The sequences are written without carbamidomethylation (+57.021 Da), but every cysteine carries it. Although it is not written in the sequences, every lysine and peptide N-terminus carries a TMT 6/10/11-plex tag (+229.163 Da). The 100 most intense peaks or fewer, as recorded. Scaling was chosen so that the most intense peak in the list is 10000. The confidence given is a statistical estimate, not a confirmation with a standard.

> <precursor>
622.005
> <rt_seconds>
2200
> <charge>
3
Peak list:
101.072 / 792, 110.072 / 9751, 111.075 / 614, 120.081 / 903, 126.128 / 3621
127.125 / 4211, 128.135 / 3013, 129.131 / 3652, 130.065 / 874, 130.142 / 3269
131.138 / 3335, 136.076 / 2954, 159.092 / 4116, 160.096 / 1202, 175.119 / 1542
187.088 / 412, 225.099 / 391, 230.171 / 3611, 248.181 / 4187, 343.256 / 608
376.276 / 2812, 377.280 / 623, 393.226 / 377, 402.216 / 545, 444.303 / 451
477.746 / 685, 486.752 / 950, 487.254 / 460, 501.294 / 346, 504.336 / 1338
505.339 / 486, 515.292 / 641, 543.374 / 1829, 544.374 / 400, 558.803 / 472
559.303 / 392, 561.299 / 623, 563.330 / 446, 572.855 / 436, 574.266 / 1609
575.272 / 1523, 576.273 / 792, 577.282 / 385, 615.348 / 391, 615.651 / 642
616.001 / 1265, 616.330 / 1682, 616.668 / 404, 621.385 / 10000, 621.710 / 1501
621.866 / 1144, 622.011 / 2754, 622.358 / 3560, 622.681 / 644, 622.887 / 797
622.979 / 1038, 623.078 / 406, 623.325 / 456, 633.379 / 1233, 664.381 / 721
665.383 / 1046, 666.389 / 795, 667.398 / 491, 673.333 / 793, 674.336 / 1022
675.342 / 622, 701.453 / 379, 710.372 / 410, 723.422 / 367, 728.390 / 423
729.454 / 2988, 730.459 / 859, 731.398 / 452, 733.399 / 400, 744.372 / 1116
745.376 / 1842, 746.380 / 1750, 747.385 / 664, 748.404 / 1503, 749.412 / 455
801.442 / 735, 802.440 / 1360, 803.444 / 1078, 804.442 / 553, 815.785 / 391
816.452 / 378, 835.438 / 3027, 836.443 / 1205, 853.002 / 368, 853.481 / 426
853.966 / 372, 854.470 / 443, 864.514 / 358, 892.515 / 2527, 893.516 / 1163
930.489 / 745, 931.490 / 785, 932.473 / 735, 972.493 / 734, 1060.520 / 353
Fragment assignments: 376.28 (y1) | 504.34 (y2) | 633.38 (y3) | 748.40 (y4) | 835.44 (y5) | 972.49 (y6) | 486.75 (y6++) | 343.26 (b1) | 444.30 (b2) | 543.37 (b3) | 729.45 (b4) | 892.52 (b5) | 515.29 (b6++) | 558.80 (b7++) | 477.75 (y6-H2O++) | 701.45 (a4) | 616.00 (parent-H2O+++) | 622.01 (parent+++) | 225.10 (int(HS)) | 101.07 (Imm-Q) | 110.07 (Imm-H) | 136.08 (Imm-Y) | 159.09 (Imm-W) | 230.17 (cleaved tag) | 126.13 (tag reporter) | 127.13 (tag reporter) | 128.14 (tag reporter) | 129.13 (tag reporter) | 130.14 (tag reporter) | 131.14 (tag reporter) | 111.08 (Imm-H isotope) | 160.10 (Imm-W isotope) | 377.28 (y1 isotope) | 487.25 (y6++ isotope) | 505.34 (y2 isotope) | 544.37 (b3 isotope) | 559.30 (b7++ isotope) | 616.33 (parent-H2O+++ isotope) | 616.67 (parent-H2O+++ 2nd isotope) | 730.46 (b4 isotope) | 749.41 (y4 isotope) | 836.44 (y5 isotope) | 893.52 (b5 isotope)
Candidate sequences:
  LTVWYHSDEQK: 99%
PTMs: only the fixed ones
Explained intensity: 58%
Bond coverage: 10 of 10
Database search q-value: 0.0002
Protein match: Extended synaptotagmin-1 (Esyt1, Q9Z1X1)
Precursor neutral mass: 1862.993 Da
Order not fixed by the main ion series: none

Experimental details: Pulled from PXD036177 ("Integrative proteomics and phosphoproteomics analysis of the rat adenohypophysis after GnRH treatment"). The sample originates from Rattus norvegicus. Experimental condition: material: adenohypophysis; multiplexed conditions: negative control and GnRH (gonadorelin) treated. Digested with trypsin. Recorded with HCD fragmentation (instrument: Q Exactive HF).